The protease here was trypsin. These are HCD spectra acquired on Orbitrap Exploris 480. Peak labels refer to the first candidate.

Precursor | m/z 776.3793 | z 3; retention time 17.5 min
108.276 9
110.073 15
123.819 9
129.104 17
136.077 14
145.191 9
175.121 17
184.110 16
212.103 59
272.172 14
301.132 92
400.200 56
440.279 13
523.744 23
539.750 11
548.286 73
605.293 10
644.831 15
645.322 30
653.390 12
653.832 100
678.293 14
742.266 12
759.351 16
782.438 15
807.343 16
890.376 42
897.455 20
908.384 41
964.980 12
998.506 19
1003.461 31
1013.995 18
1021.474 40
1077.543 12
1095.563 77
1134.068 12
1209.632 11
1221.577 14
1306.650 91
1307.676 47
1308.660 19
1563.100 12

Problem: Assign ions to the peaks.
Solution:
| m/z | ion |
|---|---|
| 653.390 | y6 |
| 782.438 | y7 +E |
| 897.455 | y8 +D |
| 998.506 | y9 +T |
| 1095.563 | y10 +P |
| 548.286 | y10^2 |
| 605.293 | y11^2 +N |
| 1306.650 | y12 +P |
| 653.832 | y12^2 |
| 1013.995 | y18^2 |
| 301.132 | b2 +YH |
| 400.200 | b3 +V |
| 678.293 | b5 +YD |
| 807.343 | b6 +E |
| 908.384 | b7 +T |
| 1021.474 | b8 +I |
| 1077.543 | y10-H2O |
| 644.831 | y12-H2O^2 |
| 645.322 | y12-NH3^2 |
| 890.376 | b7-H2O |
| 1003.461 | b8-H2O |
| 184.110 | int(PN-CO) |
| 212.103 | int(PN) |
| 110.073 | imm(H) |
| 136.077 | imm(Y) |

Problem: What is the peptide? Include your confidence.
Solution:
1. YHVYDETIPNPTDENVHKGV: 0.90

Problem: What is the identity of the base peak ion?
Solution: You are looking at y12^2 at m/z 653.832, which corresponds to the last 12 residues (PNPTDENVHKGV), charge 2+.

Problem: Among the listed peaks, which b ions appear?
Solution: b2, b3, b5, b6, b7 and b8.

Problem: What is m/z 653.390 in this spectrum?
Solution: The ion y6 gives the peak at m/z 653.390; it corresponds to the last 6 residues (NVHKGV), charge 1+.